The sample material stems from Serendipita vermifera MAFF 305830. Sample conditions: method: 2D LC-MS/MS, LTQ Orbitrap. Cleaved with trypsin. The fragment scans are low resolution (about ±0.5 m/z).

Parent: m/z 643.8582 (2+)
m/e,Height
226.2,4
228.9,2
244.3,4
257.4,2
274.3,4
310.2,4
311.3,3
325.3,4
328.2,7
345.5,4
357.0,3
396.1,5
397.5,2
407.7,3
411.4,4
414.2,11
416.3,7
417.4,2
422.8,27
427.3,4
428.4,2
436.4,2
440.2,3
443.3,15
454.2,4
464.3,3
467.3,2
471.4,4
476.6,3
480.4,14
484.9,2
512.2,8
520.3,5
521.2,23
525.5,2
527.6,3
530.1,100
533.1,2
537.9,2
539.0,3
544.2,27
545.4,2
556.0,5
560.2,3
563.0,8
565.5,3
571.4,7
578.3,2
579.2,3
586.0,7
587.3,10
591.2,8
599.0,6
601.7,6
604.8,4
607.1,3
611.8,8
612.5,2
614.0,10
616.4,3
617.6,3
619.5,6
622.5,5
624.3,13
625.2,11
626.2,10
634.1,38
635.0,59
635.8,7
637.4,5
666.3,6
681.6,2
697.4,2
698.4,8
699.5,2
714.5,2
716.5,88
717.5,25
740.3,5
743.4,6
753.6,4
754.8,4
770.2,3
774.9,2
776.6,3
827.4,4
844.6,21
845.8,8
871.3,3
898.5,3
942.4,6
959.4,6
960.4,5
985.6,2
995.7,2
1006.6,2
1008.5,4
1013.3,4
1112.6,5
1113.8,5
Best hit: LDVDKATQAAVR (prob. 0.99)
Mods: none | Elemental formula: C54H95N17O19 | Calculated mass: 1285.6990 Da | Precursor error: +2.2 ppm | From protein: Survival protein SurE-like phosphatase/nucleotidase domain-containing protein (M408DRAFT_327613, A0A0C2XR08) | Protein positions: 279-290 | Precursor neutral mass: 1285.702 Da | Residues whose order the peaks leave open: A6-T7
Assigned peaks: y2 (274.3); y4 (416.3); y5 (544.2); y7 (716.5); y8 (844.6); y8^2 (422.8); y9^2 (480.4); y10^2 (530.1); y11^2 (587.3); b4 (443.3); b5 (571.4); b7 (743.4); b11 (1112.6); y7-H2O (698.4); b3-H2O (310.2); b6-H2O (624.3); p-H2O^2 (635.0); y4+i (417.4); y5+i (545.4); y7+i (717.5); y8+i (845.8)